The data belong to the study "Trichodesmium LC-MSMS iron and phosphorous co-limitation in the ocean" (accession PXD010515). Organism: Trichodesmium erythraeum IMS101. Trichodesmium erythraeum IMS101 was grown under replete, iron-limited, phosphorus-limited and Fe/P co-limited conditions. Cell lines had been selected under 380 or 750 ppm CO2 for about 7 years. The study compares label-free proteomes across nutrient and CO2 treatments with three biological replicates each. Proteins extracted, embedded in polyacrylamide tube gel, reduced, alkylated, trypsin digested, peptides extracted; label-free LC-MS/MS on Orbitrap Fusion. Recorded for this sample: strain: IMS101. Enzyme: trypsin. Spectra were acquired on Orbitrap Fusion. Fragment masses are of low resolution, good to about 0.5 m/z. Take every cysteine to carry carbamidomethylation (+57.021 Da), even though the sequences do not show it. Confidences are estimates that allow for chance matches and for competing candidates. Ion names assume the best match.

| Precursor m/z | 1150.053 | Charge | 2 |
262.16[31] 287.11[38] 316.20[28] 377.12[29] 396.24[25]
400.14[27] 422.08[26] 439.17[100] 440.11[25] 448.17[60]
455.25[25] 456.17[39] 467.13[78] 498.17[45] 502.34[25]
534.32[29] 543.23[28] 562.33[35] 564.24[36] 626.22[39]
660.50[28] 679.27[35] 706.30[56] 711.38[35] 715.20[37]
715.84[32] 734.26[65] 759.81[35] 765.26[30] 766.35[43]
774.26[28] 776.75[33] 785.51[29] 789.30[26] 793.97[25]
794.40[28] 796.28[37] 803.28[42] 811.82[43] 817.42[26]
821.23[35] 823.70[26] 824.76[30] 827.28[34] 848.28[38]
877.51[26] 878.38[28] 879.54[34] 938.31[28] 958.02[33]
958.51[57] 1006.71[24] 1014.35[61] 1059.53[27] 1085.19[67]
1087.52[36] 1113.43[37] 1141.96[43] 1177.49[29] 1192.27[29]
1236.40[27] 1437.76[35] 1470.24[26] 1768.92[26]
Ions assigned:
262.16	y2 +DK
448.17	y3 +W
660.50	y5 +VL
878.38	y7 +AF
1014.35	y19++
467.13	b5
564.24	b6 +P
734.26	b8 +GL
1177.49	b13
711.38	b15++ +PM(ox)
543.23	y4-H2O
789.30	y6-H2O
439.17	a5
706.30	a8
Ranking:
1. ANSGHPGLPM(ox)GAAPM(ox)AFVLWDK - 90%
Molecular formula: C103H155N27O29S2
Theoretical neutral mass: 2298.0925 Da
Backbone bonds with an ion: 9 of 21
From protein: Transketolase (Tery_0450, Q119B5)
Residues: 27-48
Protein's organism: Trichodesmium erythraeum
Measured neutral mass: 2298.091 Da